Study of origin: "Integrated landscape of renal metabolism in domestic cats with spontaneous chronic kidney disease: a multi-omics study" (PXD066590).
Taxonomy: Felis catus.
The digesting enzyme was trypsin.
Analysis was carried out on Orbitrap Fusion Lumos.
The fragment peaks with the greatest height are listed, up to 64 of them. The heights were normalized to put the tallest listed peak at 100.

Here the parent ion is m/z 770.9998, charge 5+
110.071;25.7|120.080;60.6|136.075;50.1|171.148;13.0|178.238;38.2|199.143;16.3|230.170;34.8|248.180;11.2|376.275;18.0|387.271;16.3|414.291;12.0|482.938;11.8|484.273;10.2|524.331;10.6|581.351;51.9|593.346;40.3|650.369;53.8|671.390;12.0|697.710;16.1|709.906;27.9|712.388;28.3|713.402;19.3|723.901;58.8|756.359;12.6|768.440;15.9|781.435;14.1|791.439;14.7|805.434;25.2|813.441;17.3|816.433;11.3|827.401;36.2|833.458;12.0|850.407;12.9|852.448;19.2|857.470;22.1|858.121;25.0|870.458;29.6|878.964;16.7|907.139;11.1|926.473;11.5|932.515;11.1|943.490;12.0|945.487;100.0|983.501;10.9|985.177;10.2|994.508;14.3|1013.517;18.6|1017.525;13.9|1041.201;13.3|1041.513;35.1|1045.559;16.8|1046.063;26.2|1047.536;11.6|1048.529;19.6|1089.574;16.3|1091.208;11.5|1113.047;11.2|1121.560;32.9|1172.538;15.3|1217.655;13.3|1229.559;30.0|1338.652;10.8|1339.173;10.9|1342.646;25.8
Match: (+229.16)-AISPDK(+229.16)DNFYFEVK(+229.16)DDFDFGTMGHVIR, 99%
PTMs: a TMT 6/10/11-plex tag on the N-terminus, a TMT 6/10/11-plex tag on K6 and a TMT 6/10/11-plex tag on K14; Molecular formula: C168[13C]12H267N38[15N]3O50S; Calculated monoisotopic mass: 3849.9645 Da; Error: -0.5 ppm; Share of listed intensity explained: 58%; Cleavages seen: 18 of 26; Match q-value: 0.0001; Precursor neutral mass: 3849.963 Da; Order taken from the database: A1-I2, S3-D5, K6-D7, V13-K14, V25-R27
Matched peaks: immonium H 110.071; immonium F 120.080; immonium Y 136.075; cleaved tag 230.170; y3 387.271; b2 414.291; y4 524.331; y5 581.351; b7^2 593.346; b8^2 650.369; y6 712.388; b5 713.402; b9^2 723.901; b14^3 781.435; b10^2 805.434; y7 813.441; y8-H2O 852.448; b16^3 858.121; y8 870.458; b11^2 878.964; b17^3 907.139; b12^2 943.490; b18^3 945.487; y15^2 983.501; b19^3 994.508; b20^3 1013.517; y9 1017.525; y17-NH3^2 1113.047; y17^2 1121.560